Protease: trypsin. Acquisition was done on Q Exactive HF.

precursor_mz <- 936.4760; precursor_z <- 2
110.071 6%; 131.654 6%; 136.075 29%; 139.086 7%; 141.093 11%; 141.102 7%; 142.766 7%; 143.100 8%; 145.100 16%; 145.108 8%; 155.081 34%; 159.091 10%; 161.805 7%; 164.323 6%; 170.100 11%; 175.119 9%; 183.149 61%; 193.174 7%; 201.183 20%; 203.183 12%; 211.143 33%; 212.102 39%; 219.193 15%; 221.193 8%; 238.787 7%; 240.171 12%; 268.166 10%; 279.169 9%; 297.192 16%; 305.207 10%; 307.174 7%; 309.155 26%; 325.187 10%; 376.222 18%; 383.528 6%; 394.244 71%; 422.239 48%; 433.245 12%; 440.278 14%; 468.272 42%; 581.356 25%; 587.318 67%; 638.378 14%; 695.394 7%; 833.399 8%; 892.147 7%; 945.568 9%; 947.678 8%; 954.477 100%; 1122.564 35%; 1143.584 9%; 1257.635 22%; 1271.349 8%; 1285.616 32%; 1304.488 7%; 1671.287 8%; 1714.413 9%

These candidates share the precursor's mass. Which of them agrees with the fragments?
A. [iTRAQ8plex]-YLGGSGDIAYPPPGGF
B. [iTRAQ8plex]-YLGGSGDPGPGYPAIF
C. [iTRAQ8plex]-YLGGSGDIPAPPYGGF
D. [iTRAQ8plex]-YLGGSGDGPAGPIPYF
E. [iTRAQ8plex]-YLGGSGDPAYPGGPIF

Choice E ([iTRAQ8plex]-YLGGSGDPAYPGGPIF).

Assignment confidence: confident, 99%
Interpreted peaks:
* 279.169 = y2 +IF
* 376.222 = y3 +P
* 433.245 = y4 +G
* 587.318 = y6 +PG
* 468.272 = b1 +[iTRAQ8plex]-Y
* 581.356 = b2 +L
* 638.378 = b3 +G
* 695.394 = b4 +G
* 954.477 = b7 +SGD
* 1122.564 = b9 +PA
* 1285.616 = b10 +Y
* 440.278 = a1
* 1257.635 = a10
* 212.102 = internal PGG
* 268.166 = internal GPI
* 309.155 = internal PGGP
* 325.187 = internal GGPI
* 422.239 = internal PGGPI
* 136.075 = imm. Y